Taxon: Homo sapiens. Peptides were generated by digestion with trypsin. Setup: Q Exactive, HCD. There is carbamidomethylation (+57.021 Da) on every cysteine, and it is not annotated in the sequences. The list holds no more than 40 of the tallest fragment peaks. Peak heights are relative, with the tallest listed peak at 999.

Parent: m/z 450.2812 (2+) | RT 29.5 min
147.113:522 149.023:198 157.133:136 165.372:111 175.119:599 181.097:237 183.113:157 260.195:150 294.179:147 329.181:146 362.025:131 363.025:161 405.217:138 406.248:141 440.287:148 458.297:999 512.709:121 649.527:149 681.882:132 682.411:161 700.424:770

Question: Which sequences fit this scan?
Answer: AKELPTLK
Reliability: firm, 99%
Also possible: -

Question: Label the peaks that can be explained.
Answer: 147.11: y1 | 183.11: b2-NH3 | 260.20: y2 | 329.18: b3 | 406.25: y7-NH3++ | 440.29: y4-H2O | 458.30: y4 | 682.41: y6-H2O | 700.42: y6

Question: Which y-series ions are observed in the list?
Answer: y1, y2, y4 and y6.

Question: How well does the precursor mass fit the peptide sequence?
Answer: Calculated m/z 450.2817 implies an error of -1.0 ppm.